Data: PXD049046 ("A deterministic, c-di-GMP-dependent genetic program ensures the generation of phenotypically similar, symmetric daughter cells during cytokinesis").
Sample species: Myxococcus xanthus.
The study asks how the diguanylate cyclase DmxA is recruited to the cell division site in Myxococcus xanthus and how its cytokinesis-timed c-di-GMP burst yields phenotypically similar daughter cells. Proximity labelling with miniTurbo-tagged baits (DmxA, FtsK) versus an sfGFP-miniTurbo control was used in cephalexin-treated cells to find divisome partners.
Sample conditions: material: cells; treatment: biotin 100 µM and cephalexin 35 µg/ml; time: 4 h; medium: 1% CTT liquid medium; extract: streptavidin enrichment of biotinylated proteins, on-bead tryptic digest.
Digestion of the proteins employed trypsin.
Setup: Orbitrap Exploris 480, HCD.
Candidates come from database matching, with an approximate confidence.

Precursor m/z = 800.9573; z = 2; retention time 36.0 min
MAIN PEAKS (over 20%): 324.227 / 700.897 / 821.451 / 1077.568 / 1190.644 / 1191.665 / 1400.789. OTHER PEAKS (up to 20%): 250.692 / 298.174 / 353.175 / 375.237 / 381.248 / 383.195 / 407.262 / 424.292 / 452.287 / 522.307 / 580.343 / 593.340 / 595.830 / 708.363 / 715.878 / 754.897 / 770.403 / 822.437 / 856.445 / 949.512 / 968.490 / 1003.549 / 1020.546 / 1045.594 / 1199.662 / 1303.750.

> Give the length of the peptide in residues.
The peptide has 15 residues.

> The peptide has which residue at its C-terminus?
The residue is arginine (R).

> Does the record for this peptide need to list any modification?
Negative.

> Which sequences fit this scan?
TVPLLGAQLDAFSLR [confident, 99%]

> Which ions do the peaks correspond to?
298.17 b3; 324.23 internal PLL; 375.24 y3; 381.25 internal PLLG; 452.29 internal PLLGA; 522.31 y4; 580.34 internal PLLGAQ; 593.34 y5; 595.83 y11 2+; 700.90 y13 2+; 708.36 y6; 821.45 y7; 949.51 y8; 1020.55 y9; 1077.57 y10; 1190.64 y11; 1303.75 y12; 1400.79 y13

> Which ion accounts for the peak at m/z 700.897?
The peak at m/z 700.897 is the ion y13 2+, which here means the last 13 residues (PLLGAQLDAFSLR), charge 2+.

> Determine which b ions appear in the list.
b3.

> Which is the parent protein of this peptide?
Uncharacterized protein (MXAN_7134, Q1CWH6), residues 217 to 231.